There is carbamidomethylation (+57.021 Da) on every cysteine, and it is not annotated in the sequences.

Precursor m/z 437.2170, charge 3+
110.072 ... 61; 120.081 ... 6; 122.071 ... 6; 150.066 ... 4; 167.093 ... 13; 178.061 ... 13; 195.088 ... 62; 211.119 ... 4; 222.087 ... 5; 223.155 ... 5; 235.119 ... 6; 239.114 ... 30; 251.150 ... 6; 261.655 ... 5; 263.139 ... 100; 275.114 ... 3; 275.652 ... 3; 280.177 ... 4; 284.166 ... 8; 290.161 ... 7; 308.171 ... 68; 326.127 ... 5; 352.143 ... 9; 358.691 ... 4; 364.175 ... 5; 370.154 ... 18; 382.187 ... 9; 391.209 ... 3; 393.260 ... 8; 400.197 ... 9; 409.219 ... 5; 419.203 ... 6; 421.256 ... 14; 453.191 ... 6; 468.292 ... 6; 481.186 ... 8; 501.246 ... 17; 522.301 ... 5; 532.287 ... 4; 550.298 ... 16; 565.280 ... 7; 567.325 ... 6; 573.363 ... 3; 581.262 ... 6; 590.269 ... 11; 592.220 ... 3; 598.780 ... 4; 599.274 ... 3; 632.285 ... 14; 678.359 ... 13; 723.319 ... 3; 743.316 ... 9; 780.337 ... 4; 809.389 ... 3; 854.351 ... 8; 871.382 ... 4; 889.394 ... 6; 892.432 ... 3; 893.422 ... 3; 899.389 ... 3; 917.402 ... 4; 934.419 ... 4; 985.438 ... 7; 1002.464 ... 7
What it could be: {"LGHIEQMTHPF": 0.99}
Formula: C59H88N16O16S | Theoretical neutral mass: 1308.6285 Da | Precursor error: +0.5 ppm | Explained intensity: 79% | Bonds covered: 8 of 10 | Protein: Low-density lipoprotein receptor-related protein 2 (LRP2, P98164) | Location: 907-917
Peak annotations:
mz,ion
263.14,y2
400.20,y3
501.25,y4
632.29,y5
889.39,y7
1002.46,y8
598.78,y10^2
308.17,b3
421.26,b4
550.30,b5
275.65,b5^2
678.36,b6
809.39,b7
382.19,y3-18
743.32,y6-17
871.38,y7-18
985.44,y8-17
590.27,y10-17^2
290.16,b3-18
532.29,b5-18
892.43,b8-18
893.42,b8-17
280.18,a3
393.26,a4
522.30,a5
167.09,GH-28 internal
195.09,GH internal
211.12,TH-28 internal
223.16,HI-28 internal
235.12,HP internal
239.11,TH internal
251.15,HI internal
352.14,MTH-18 internal
370.15,MTH internal
110.07,imm(H)
120.08,imm(F)

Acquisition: Source species: Homo sapiens. Fragmentation technique: HCD.